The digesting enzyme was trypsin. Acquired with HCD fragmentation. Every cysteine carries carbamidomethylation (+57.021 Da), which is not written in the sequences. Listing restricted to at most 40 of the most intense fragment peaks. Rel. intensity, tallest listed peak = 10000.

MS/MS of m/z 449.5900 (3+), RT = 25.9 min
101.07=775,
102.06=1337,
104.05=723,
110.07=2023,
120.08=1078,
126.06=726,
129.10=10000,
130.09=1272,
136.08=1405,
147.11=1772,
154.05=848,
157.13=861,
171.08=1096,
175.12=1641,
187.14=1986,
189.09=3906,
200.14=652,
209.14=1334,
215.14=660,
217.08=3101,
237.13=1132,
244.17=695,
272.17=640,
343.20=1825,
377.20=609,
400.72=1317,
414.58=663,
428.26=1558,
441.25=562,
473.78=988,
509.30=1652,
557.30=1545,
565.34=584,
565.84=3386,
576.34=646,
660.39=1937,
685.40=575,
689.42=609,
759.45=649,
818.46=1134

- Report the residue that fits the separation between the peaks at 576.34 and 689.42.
  The residue mass of leucine or isoleucine (L/I) is 113.08, which matches the gap of 113.08.

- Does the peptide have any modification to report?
  No, none.

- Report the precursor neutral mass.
  The neutral mass is 1345.748 Da, from (m/z − 1.00728) × 3.

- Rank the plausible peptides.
  SELAKELAKTEK
Estimated confidence: 0.99

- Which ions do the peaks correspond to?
  102.06 imm. E | 129.10 y1-H2O | 130.09 y1-NH3 | 147.11 y1 | 189.09 a2 | 217.08 b2 | 377.20 y3 | 473.78 y8++ | 509.30 y9++ | 565.84 y10++ | 576.34 y5 | 689.42 y6 | 818.46 y7

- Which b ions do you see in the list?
  b2.